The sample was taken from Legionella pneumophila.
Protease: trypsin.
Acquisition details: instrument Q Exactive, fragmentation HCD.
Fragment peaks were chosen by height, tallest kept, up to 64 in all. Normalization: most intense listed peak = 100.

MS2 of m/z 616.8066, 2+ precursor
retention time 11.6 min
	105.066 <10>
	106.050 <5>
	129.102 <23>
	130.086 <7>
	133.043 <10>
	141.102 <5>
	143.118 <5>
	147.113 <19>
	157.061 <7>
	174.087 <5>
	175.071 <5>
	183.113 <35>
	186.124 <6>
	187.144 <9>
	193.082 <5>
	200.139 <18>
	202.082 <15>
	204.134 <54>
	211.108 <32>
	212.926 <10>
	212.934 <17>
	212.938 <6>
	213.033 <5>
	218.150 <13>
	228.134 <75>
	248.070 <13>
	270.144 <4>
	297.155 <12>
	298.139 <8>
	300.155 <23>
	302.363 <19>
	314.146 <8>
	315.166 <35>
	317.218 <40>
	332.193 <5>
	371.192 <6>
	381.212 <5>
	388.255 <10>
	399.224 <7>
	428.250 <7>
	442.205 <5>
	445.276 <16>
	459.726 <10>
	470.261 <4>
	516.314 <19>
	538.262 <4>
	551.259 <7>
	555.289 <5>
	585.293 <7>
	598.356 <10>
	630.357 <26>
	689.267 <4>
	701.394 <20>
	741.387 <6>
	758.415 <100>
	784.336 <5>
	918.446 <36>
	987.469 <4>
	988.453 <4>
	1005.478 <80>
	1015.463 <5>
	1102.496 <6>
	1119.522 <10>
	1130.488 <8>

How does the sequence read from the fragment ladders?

Precursor m/z 616.8066, charge 2+, neutral mass 1231.599 Da.

y series from the C-terminal end, starting value H2O + H+ (19.018):
y1 147.113: +128.095 = K
y2 204.134: +57.021 = G
y3 317.218: +113.084 = L/I
y4 445.276: +128.058 = Q
y5 516.314: +71.038 = A
y6 630.357: +114.043 = N
y7 701.394: +71.037 = A
y8 758.415: +57.021 = G
y9 918.446: +160.031 = C(+57.02)
y10 1005.478: +87.032 = S
y11 1119.522: +114.044 = N
Mass difference, last y ion to MH+: 113.08 = L/I

Reading from the N-terminal end, the b series starts at a proton (1.007):
b2 228.134: +227.127 = a gap that fits A + R, or L/I + N, or Q + V (order open)
b3 315.166: +87.032 = S

The spectrum is assigned to LNSC(cam)GANAQLGK, calculated mass 1231.598 Da. The mass differences alone cannot distinguish L from I.

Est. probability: 0.99
Fragment annotation: y1 at 147.113, y2 at 204.134, y3 at 317.218, y4 at 445.276, y5 at 516.314, y6 at 630.357, y7 at 701.394, y8 at 758.415, y9 at 918.446, y9²⁺ at 459.726, y10 at 1005.478, y11 at 1119.522, b2 at 228.134, b3 at 315.166, y1-H2O at 129.102, y1-NH3 at 130.086, y2-H2O at 186.124, y4-NH3 at 428.250, y8-NH3 at 741.387, y10-H2O at 987.469, y10-NH3 at 988.453, y11-NH3 at 1102.496, y11-H2O²⁺ at 551.259, b2-NH3 at 211.108, b3-H2O at 297.155, b3-NH3 at 298.139, a2 at 200.139, internal-NS-CO at 174.087, internal-NS at 202.082, internal-SC(cam) at 248.070, internal-NAQ at 314.146, imm(C(cam)) at 133.043